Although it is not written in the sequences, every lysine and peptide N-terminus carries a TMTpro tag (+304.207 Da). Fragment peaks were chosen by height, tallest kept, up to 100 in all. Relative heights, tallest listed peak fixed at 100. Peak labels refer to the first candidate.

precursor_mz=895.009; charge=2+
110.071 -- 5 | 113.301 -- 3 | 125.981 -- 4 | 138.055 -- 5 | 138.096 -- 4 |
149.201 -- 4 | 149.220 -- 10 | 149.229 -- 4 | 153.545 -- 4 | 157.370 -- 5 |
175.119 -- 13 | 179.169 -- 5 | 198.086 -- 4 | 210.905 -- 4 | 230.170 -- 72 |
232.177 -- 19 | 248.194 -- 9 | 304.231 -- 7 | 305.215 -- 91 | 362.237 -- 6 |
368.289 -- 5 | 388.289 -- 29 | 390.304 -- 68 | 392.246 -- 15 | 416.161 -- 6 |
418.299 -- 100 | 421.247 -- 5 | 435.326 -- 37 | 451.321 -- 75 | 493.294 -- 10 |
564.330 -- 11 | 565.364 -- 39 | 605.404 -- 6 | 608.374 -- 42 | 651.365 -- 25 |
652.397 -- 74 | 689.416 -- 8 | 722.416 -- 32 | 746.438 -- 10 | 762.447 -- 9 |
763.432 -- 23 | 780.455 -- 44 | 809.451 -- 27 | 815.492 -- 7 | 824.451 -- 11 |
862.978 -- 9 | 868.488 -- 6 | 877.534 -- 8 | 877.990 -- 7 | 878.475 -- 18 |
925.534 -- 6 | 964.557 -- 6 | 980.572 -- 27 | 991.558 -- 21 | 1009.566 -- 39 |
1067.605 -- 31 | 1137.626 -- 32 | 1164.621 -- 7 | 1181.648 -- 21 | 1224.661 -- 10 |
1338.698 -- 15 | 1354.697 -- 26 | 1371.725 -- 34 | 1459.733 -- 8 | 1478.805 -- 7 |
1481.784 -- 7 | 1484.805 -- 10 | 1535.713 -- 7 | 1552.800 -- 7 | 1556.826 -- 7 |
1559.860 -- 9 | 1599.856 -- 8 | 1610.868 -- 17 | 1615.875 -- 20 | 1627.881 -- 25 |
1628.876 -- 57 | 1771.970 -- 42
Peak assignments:
y1	451.321
y2	565.364
y3	652.397
y4	780.455
y6	980.572
y7	1067.605
y8	1181.648
y9	1371.725
b1	418.299
b2	608.374
b3	722.416
b4	809.451
b6	1009.566
b7	1137.626
b8	1224.661
b9	1338.698
y4-H2O	762.447
y4-NH3	763.432
y8-NH3	1164.621
y9-NH3	1354.697
b5-H2O	878.475
b6-H2O	991.558
a1	390.304
tag ion	305.215
Proposed sequence: IW[Trp->Kynurenin]NSSLQSNK, fairly confident
Modifications: oxidation to kynurenine on W2
Chemical formula: C66[13C]14H131N17[15N]4O24
Intensity explained: 58%
Bond coverage: 8 of 9
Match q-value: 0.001
Protein: Carnitine O-acetyltransferase (Crat, P47934)
Species: Mus musculus
Order not shown by the fragments: S5-L6

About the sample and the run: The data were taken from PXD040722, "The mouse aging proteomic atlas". The biological material was derived from Mus musculus. Sample details: strain: C57BL/6J; genotype: wild type; mixed in run: ages 6, 15, 24 and 30 months. Digestion of the proteins employed trypsin. Instrument for these spectra: Orbitrap Fusion Lumos.